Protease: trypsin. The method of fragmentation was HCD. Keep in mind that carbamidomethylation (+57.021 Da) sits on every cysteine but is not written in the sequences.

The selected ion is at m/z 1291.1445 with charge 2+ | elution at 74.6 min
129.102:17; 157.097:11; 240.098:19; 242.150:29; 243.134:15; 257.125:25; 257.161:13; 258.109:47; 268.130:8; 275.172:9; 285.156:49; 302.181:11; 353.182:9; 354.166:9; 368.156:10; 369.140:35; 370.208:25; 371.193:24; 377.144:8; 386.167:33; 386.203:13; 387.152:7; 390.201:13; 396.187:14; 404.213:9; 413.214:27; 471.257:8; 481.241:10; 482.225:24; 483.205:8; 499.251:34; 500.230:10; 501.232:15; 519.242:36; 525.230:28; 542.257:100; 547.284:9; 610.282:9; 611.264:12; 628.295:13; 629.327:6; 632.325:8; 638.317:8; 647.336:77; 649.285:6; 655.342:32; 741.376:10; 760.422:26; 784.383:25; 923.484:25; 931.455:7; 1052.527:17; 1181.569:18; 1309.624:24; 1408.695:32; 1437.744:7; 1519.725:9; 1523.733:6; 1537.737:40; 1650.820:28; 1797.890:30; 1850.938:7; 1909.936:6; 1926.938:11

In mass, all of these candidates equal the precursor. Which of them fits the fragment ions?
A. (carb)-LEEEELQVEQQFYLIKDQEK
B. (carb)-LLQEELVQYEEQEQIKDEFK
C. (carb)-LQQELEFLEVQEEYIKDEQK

Answer: C

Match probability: 90%
Fragment matches: a1+ = 129.102; b1+ = 157.097; internal QE-H2O = 240.098; internal EL = 243.134; internal QQ = 257.125; a2+ = 257.161; internal QE = 258.109; b2-NH3+ = 268.130; y2+ = 275.172; b2+ = 285.156; internal QEL-H2O = 353.182; internal QQE-H2O = 368.156; internal QEE-H2O = 369.140; internal QEL = 371.193; internal QQE = 386.167; y3-H2O+ = 386.203; internal QEE = 387.152; internal LEF = 390.201; b3-NH3+ = 396.187; y3+ = 404.213; b3+ = 413.214; internal QQEL = 499.251; y4-H2O+ = 501.232; y4+ = 519.242; b4-NH3+ = 525.230; b4+ = 542.257; y5-H2O+ = 629.327; b5-NH3+ = 638.317; y5+ = 647.336; b5+ = 655.342; y6+ = 760.422; b6+ = 784.383; y7+ = 923.484; b7+ = 931.455; y8+ = 1052.527; y9+ = 1181.569; y10+ = 1309.624; y11+ = 1408.695; y12-H2O+ = 1519.725; y12+ = 1537.737; y13+ = 1650.820; y14+ = 1797.890; y15+ = 1926.938